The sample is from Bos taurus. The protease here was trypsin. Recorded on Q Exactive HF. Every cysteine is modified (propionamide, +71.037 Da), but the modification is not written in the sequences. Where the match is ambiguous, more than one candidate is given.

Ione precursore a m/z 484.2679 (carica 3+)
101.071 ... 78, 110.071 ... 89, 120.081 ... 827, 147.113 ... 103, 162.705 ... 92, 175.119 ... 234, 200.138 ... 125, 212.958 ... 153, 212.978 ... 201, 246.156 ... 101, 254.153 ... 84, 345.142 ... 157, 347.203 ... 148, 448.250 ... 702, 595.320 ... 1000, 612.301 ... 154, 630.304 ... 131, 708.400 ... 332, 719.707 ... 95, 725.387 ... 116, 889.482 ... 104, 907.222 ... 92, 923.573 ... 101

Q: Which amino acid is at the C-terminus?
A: Arginine, R.

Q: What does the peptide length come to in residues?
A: Number of residues: 13.

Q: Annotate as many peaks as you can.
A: 101.071: immonium Q | 120.081: immonium F | 175.119: y1 | 246.156: y2 | 345.142: b3 | 347.203: y3 | 448.250: y4 | 595.320: y5 | 612.301: b6-H2O | 630.304: b6 | 708.400: y6 | 725.387: b7-H2O

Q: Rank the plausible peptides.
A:
1. TQDLATLLFTTAR | 99%

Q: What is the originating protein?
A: Endoplasmic reticulum aminopeptidase 2 (ERAP2, A6QPT7), residues 846 to 858.

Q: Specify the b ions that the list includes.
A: b3 and b6.

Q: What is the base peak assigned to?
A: m/z 595.320 represents y5, namely the last 5 residues (FTTAR), charge 1+.

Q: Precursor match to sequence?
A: Theoretical m/z = 484.2682, thus error = -0.6 ppm.